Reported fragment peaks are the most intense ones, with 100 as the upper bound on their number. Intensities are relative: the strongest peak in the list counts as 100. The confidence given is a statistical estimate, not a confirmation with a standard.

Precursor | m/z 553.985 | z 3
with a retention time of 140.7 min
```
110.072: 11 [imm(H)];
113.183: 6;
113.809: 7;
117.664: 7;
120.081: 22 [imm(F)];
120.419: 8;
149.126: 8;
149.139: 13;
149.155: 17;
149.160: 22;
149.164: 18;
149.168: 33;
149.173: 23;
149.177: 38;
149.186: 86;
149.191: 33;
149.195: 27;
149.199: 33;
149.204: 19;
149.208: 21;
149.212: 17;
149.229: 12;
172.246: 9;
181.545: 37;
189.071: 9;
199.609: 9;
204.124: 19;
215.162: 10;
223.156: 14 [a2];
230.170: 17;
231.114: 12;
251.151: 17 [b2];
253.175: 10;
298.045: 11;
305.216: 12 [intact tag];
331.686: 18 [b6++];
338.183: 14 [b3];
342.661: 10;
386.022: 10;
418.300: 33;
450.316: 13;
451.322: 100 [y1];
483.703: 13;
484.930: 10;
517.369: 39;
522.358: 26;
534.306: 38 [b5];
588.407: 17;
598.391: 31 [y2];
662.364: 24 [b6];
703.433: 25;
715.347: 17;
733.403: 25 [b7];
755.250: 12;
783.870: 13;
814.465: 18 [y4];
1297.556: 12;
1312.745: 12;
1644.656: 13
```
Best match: HISPVQALSEFK[TMTpro] - 99%
Modified residues: a TMTpro tag on K12
Bonds covered: 8 of 11
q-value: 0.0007
From protein: Catenin alpha-2 (Ctnna2, Q61301)
Protein's organism: Mus musculus
Neutral mass: 1658.933 Da

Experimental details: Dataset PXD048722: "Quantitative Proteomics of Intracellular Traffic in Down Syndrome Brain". Organism of origin: Mus musculus. Proteins were cut into peptides with trypsin. Instrument used: Orbitrap Fusion.